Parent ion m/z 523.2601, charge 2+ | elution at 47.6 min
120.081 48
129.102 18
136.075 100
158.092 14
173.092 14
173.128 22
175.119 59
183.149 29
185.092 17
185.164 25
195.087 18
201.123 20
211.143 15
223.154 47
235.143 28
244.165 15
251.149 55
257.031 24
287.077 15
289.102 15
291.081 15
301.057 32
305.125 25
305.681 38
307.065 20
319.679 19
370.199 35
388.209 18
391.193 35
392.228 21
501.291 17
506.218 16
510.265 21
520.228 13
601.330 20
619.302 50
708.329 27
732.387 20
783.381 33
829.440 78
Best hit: YVC[+57.0215]IYATR (confidence 50%) or something unlisted (confidence 50%)
Precursor neutral mass: 1044.506 Da
What each peak is:
120.081 48 ?
129.102 18 ?
136.075 100 immonium Y
158.092 14 y1-NH3
173.092 14 ?
173.128 22 ?
175.119 59 y1
183.149 29 ?
185.092 17 ?
185.164 25 ?
195.087 18 ?
201.123 20 ?
211.143 15 ?
223.154 47 ?
235.143 28 a2
244.165 15 ?
251.149 55 ?
257.031 24 ?
287.077 15 ?
289.102 15 ?
291.081 15 ?
301.057 32 ?
305.125 25 ?
305.681 38 ?
307.065 20 ?
319.679 19 ?
370.199 35 ?
388.209 18 ?
391.193 35 ?
392.228 21 ?
501.291 17 ?
506.218 16 ?
510.265 21 y4
520.228 13 ?
601.330 20 ?
619.302 50 ?
708.329 27 ?
732.387 20 ?
783.381 33 y6
829.440 78 ?

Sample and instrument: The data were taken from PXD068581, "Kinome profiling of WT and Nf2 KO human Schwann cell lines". The origin of the sample is Homo sapiens. Sample conditions: strain: hTERT ipn02.3 2lambda Schwann cell line; material: cultured Schwann cells; genotype: NF2 knockout; clone: NF2 knockout clone 3; medium: DMEM with 10% fetal bovine serum; extract: multiplexed kinase inhibitor bead (MIB) enrichment. The proteins were cleaved with trypsin. These are HCD spectra acquired on Q Exactive HF.